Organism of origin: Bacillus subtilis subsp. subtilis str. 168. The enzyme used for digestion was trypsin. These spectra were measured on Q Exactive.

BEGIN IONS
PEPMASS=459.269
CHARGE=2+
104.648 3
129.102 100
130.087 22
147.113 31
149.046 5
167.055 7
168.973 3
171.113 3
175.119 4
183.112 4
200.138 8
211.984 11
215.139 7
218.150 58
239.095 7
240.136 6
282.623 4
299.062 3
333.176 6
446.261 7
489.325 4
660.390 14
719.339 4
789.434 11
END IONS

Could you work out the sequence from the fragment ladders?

Given a precursor m/z of 459.269 and a charge of 2+, the neutral mass equals 916.523 Da.

y-ion ladder, read starting at the C-terminus, from H2O plus a proton (19.018):
y1 147.113: +128.095 = K
y2 218.150: +71.037 = A
y3 333.176: +115.026 = D
y4 446.261: +113.085 = L/I
y6 660.390: +214.129 = possibly L/I + T
y7 789.434: +129.044 = E
From the last y ion to the intact peptide (MH+): 128.10 = K

That gives KE(214.129 Da)LDAK; these steps do not settle the rest. Leu and Ile weigh the same, so both are written L.

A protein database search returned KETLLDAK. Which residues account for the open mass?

TL weighs 214.132, for the gap of 214.129.
The peptide's calculated mass is 916.523 Da.

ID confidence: secure, 99%
What each peak is:
* 129.102 = y1-H2O
* 130.087 = y1-NH3
* 147.113 = y1
* 200.138 = y2-H2O
* 215.139 = int(TL)
* 218.150 = y2
* 240.136 = b2-H2O
* 333.176 = y3
* 446.261 = y4
* 660.390 = y6
* 789.434 = y7